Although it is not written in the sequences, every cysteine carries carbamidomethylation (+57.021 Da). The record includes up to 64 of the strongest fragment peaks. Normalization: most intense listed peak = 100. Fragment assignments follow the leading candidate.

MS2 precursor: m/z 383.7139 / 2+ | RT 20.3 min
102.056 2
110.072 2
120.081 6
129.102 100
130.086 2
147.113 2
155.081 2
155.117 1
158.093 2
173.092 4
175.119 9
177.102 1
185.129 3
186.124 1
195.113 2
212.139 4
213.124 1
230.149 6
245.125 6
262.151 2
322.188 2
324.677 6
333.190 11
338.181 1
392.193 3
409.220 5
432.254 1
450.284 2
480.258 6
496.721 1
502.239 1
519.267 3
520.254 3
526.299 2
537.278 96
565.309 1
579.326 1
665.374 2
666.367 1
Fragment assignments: y1 (175.12), y2 (262.15), y3 (409.22), y4 (480.26), y5 (537.28), y6 (665.37), y6++ (333.19), b2 (230.15), y1-NH3 (158.09), y2-NH3 (245.13), y3-NH3 (392.19), y5-H2O (519.27), y5-NH3 (520.25), y6-NH3++ (324.68), b2-H2O (212.14), b2-NH3 (213.12), int. KG (186.12), immonium F (120.08)
Top candidate: TKGAFSR - very strong
PTMs: none
Chemical formula: C33H55N11O10
Mass error: -0.1 ppm
Source protein: 2,4-dienoyl-CoA reductase [(3E)-enoyl-CoA-producing], mitochondrial (DECR1, Q16698)
Protein positions: 245-251
Organism: Homo sapiens
Measured neutral mass: 765.413 Da
Residues whose order the peaks leave open: none

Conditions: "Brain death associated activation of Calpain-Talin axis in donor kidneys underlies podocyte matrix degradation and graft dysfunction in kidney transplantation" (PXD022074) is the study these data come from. Sample from Homo sapiens. Biopsies homogenised in RIPA with inhibitors; pools of five per outcome separated by SDS-PAGE, lanes cut into horizontal slices, in-gel reduction, alkylation and trypsin digestion; nano-UHPLC-MS/MS on Q Exactive HF, label-free. Sample details: run type: fraction series; material: kidney cortex biopsy, pooled; fraction: gel slice 17. The protease used was trypsin. Which instrument? Q Exactive HF.